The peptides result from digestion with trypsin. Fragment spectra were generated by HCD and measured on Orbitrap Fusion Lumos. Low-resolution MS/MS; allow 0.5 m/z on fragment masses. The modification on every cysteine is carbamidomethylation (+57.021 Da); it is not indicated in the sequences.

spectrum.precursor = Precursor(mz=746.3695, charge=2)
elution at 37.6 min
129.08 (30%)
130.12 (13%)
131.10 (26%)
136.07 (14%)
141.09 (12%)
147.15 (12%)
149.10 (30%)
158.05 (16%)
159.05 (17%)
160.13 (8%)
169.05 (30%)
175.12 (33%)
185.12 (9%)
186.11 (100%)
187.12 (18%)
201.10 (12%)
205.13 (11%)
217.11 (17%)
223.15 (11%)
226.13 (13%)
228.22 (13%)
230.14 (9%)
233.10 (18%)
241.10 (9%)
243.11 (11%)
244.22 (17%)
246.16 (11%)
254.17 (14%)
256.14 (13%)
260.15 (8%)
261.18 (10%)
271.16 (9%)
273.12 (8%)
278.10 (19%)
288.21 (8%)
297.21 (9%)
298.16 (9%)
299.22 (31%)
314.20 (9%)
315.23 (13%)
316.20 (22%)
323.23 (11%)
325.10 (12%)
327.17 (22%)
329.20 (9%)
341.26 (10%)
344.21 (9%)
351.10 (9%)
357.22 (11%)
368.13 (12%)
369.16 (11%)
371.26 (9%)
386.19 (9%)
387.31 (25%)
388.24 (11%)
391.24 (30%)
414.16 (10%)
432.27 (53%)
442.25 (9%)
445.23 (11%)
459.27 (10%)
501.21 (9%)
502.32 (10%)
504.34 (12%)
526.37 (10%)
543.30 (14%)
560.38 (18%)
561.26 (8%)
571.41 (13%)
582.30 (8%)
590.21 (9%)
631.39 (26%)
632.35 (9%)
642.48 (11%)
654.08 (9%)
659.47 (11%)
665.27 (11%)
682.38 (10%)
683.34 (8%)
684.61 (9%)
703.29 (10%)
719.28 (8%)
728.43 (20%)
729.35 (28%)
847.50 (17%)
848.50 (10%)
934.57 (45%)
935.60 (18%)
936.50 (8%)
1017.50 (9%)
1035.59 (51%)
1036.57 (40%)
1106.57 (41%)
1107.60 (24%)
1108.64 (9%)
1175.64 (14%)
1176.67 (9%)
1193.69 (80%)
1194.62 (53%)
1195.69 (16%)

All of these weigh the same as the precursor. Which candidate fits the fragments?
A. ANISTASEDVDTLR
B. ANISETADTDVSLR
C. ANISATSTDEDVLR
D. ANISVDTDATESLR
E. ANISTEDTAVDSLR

ANISATSTDEDVLR, option C. b and y ions matched in the spectrum: 11 for A, 8 for B, 14 for C, 9 for D and 8 for E.

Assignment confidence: 0.99
Interpreted peaks: 186.11 b2+, 1193.69 y11+, 1194.62 y11+ iso1, 1035.59 y9+, 934.57 y8+, 1106.57 y10+, 1036.57 y9+ iso1, 175.12 y1+, 299.22 b3+, 169.05 b2-NH3+, 729.35 b8-NH3+ or y6-NH3+, 631.39 y5+, 387.31 y3+, 1107.60 y10+ iso1, 728.43 b8-H2O+ or y6-H2O+, 935.60 y8+ iso1, 847.50 y7+, 158.05 a2+ or y1-NH3+, 1175.64 y11-H2O+, 502.32 y4+, 848.50 y7+ iso1, 632.35 y5+ iso1, 386.19 b4+, 1176.67 y11-H2O+ iso1, 271.16 a3+ or y2-NH3+, 1017.50 y9-H2O+, 288.21 y2+